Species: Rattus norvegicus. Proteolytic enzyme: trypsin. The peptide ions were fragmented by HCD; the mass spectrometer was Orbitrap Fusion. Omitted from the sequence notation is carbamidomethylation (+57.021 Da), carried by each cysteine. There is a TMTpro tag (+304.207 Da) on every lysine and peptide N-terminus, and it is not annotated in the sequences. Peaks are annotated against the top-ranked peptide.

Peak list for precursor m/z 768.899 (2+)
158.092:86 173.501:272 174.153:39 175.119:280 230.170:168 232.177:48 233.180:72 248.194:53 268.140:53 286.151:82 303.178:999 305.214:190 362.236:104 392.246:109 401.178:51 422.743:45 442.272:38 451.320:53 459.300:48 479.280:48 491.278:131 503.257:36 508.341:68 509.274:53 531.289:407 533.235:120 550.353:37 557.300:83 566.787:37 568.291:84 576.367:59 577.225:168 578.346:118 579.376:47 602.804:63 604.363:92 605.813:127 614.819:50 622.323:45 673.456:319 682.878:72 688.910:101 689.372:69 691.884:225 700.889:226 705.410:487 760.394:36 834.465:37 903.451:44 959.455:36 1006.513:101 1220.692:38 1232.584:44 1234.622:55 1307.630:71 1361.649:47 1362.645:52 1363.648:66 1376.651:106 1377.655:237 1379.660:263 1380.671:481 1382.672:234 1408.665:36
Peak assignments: 158.092 (y1-NH3) | 175.119 (y1) | 286.151 (y3-NH3) | 303.178 (y3) | 305.214 (tag ion) | 392.246 (b1) | 401.178 (y4-NH3) | 479.280 (b2) | 531.289 (y5) | 550.353 (a3) | 578.346 (b3) | 760.394 (prec-NH3^2+) | 834.465 (b5) | 959.455 (y9) | 1006.513 (b7) | 1234.622 (b9)
Possible sequences:
  SSVQQGDLDGAR	0.99
Modified residues: only the fixed ones
Bond coverage: 7 of 11
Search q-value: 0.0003
Protein: Trafficking regulator of GLUT4 1 (Trarg1, Q2MHH0)
Position in protein: 129-140
Organism: Rattus norvegicus
Residues whose order the peaks leave open: G6-D7, L8-D9, G10-A11